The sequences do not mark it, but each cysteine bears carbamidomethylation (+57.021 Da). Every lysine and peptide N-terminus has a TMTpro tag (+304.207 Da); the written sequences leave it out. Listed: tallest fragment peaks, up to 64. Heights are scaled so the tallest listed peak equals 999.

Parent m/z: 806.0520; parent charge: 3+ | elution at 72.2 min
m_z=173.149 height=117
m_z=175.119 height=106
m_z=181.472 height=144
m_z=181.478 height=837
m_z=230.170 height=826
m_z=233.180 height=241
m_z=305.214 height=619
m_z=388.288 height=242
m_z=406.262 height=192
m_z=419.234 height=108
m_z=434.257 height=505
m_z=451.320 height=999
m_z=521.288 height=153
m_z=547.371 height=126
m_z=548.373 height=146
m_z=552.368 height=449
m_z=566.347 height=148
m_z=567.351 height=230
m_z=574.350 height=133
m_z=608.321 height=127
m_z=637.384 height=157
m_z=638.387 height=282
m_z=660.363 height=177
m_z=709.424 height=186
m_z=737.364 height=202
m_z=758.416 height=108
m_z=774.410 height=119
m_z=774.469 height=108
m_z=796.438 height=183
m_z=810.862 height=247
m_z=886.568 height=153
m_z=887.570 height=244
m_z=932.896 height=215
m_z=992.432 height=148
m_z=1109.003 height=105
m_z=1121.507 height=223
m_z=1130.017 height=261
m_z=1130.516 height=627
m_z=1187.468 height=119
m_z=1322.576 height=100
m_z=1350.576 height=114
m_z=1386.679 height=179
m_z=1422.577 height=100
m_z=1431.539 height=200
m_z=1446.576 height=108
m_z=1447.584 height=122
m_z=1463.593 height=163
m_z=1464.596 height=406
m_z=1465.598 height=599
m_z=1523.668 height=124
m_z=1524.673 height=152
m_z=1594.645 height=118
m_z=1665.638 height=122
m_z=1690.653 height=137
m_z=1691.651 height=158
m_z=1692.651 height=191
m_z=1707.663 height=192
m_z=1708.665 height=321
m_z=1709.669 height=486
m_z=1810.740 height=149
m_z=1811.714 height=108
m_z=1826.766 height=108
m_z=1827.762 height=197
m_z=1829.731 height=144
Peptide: ESSESTNTTIEDEDTK and a sodium ion in place of a proton (+21.982 Da), position not fixed by the fragments - 0.40
Fragment ions:
305.214	cleaved tag
406.262	a1
434.257	b1
451.320	y1
521.288	b2
552.368	y2
608.321	b3
737.364	b4
796.438	y4

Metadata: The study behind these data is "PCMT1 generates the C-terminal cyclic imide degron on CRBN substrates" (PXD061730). The study's record names Homo sapiens and Mus musculus. The digesting enzyme was trypsin. Setup: Orbitrap Eclipse, HCD.